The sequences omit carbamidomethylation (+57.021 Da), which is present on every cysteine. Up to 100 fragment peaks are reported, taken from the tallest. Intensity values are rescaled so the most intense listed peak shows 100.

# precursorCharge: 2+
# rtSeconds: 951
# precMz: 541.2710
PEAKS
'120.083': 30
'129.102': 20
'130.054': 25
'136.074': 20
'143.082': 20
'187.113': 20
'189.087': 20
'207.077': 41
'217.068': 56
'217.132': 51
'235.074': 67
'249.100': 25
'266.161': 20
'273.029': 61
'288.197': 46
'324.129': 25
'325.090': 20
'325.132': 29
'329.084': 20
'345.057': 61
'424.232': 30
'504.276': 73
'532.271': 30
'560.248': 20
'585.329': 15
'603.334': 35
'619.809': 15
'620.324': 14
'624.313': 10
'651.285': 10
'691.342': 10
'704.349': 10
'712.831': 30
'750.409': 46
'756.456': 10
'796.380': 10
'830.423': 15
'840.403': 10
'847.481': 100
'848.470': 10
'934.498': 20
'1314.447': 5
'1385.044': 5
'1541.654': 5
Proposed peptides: {"M[Oxidation]SPFVSELR": 0.99}
Modifications: oxidation on M1 | Monoisotopic mass: 1080.5274 Da | Mass error: +0.1 ppm | Explained intensity: 51% | Bond coverage: 6 of 8 | Precursor neutral mass: 1080.527 Da | Order not shown by the fragments: S6-E7, L8-R9
What each peak is: 847.481 [y7+], 504.276 [y4+], 235.074 [b2+], 217.068 [b2-H2O+], 750.409 [y6+], 288.197 [y2+], 207.077 [a2+], 603.334 [y5+], 120.083 [immonium F], 424.232 [y7++], 532.271 [prec-H2O++], 560.248 [b5-H2O+], 934.498 [y8+], 585.329 [y5-H2O+], 830.423 [y7-NH3+]

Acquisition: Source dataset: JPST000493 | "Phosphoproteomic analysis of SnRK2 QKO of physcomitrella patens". The study looks for phosphoproteins that act downstream of SnRK2 protein kinases in abscisic acid (ABA) signalling in the moss Physcomitrella patens. Phosphoproteomes of a SnRK2 quadruple knockout mutant were measured by label-free LC-MS/MS, presumably alongside wild type. Sample conditions: organism: Physcomitrella patens. The enzyme used for digestion was trypsin. The spectra were recorded on TripleTOF 5600.